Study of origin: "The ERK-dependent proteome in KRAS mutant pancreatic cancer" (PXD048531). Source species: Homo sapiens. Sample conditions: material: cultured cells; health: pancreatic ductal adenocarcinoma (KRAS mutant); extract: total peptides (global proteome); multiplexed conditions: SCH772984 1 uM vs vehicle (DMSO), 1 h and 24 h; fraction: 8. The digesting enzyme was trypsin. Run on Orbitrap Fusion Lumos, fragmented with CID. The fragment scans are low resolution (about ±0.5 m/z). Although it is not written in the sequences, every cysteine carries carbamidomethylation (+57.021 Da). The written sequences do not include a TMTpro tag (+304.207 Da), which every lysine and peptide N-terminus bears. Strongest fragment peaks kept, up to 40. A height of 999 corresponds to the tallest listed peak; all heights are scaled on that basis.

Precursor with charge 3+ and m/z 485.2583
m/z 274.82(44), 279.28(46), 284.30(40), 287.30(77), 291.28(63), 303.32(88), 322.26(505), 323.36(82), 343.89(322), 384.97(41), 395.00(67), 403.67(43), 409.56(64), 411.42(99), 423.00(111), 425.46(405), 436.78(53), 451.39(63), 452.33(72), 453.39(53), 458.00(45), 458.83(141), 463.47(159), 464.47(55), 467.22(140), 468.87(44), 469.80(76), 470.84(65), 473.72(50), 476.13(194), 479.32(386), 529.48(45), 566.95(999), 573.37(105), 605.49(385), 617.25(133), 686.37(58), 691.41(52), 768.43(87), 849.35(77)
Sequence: MHLYPADFR [98%]
Molecular formula: C61[13C]7H101N15[15N]2O16S | Calculated mass: 1452.7508 Da | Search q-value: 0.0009 | Protein match: Zinc finger protein 511 (ZNF511, Q8NB15) | Organism: Homo sapiens | Precursor neutral mass: 1452.753 Da | Order not shown by the fragments: M1-H2, A6-D7, F8-R9
Peak annotations:
m/z 287.30: b2^2
m/z 303.32: y5^2
m/z 322.26: y2
m/z 343.89: b3^2
m/z 384.97: y6^2
m/z 425.46: b4^2
m/z 473.72: b5^2
m/z 479.32: parent-H2O^3
m/z 566.95: b7^2
m/z 573.37: b2
m/z 605.49: y5
m/z 686.37: b3
m/z 768.43: y6